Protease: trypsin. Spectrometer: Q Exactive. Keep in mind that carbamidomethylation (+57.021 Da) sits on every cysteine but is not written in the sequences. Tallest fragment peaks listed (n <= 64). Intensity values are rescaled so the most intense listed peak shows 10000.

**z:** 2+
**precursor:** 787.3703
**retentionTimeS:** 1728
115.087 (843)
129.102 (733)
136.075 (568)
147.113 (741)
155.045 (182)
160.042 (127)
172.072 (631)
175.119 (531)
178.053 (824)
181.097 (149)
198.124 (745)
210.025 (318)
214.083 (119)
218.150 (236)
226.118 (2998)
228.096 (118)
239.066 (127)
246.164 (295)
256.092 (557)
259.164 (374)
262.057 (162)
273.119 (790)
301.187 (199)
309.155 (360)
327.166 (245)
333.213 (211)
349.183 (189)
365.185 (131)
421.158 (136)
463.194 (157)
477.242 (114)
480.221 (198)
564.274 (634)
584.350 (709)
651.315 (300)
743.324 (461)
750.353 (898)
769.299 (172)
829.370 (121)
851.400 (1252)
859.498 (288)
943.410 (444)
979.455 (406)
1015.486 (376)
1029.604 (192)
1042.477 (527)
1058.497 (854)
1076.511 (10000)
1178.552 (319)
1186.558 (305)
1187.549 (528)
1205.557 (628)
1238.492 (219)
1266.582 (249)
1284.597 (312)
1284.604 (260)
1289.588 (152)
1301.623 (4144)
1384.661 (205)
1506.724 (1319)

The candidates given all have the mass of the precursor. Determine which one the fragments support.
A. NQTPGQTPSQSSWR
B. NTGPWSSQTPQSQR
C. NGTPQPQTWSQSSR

Answer: C

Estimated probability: 0.99
Explained peaks: 1076.511 [y9]; 1301.623 [y11]; 226.118 [int(PQ)]; 851.400 [y7]; 750.353 [y6]; 1058.497 [y9-H2O]; 273.119 [b3]; 198.124 [int(PQ-CO)]; 564.274 [y5]; 172.072 [b2]; 256.092 [b3-NH3]; 175.119 [y1]; 1187.549 [y10-NH3]; 979.455 [y8]; 309.155 [int(TPQ-H2O)]; 1284.597 [y11-NH3]; 1186.558 [y10-H2O]; 651.315 [y11²⁺]; 327.166 [int(TPQ)]; 1384.661 [y12-H2O]; 480.221 [b5-H2O]; 349.183 [y3]; 155.045 [b2-NH3]; 477.242 [y4]